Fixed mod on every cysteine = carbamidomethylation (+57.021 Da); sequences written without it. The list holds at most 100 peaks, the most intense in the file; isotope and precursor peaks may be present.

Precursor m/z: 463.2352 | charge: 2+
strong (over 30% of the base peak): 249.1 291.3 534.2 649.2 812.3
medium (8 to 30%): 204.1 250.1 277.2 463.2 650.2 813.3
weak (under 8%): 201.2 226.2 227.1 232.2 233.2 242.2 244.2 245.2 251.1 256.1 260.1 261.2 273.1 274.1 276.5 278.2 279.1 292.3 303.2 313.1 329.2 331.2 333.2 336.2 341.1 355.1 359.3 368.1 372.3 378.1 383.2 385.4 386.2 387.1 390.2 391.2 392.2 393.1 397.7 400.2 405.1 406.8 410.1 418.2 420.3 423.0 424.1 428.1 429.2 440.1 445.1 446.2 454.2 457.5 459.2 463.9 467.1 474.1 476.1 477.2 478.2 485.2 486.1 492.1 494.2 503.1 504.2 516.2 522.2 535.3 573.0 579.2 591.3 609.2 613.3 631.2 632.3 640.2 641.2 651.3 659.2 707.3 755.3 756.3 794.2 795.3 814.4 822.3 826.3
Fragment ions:
* 204.1 = y2 +GK
* 291.3 = y3 +S
* 390.2 = y4 +V
* 477.2 = y5 +S
* 534.2 = y6 +G
* 649.2 = y7 +D
* 812.3 = y8 +Y
* 406.8 = y8^2
* 277.2 = b2 +IY
* 392.2 = b3 +D
* 273.1 = y3-H2O
* 631.2 = y7-H2O
* 794.2 = y8-H2O
* 260.1 = b2-NH3
* 249.1 = a2
* 391.2 = y4 13C
* 393.1 = b3 13C
* 478.2 = y5 13C
* 535.3 = y6 13C
* 632.3 = y7-H2O 13C
* 650.2 = y7 13C
* 795.3 = y8-H2O 13C
* 813.3 = y8 13C
Proposed sequence: IYDGSVSGK
Probability: 99%
Modified residues: none; Elemental formula: C40H64N10O15; Theoretical neutral mass: 924.4553 Da; Precursor error: +0.6 ppm; Share of listed intensity explained: 77%; Bonds covered: 7 of 8; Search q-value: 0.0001; Species: Bacillus subtilis; Order not fixed by the main ion series: G8-K9

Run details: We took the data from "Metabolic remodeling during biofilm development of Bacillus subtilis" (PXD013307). Sample organism: Bacillus subtilis subsp. subtilis NCIB 3610 = ATCC 6051 = DSM 10. The sample: strain: NCIB 3610; material: pellicle biofilm cells; time: 32 h. Digestion enzyme: trypsin. Spectra were acquired by HCD fragmentation. Fragments were measured at unit resolution, so match them within 0.5 m/z.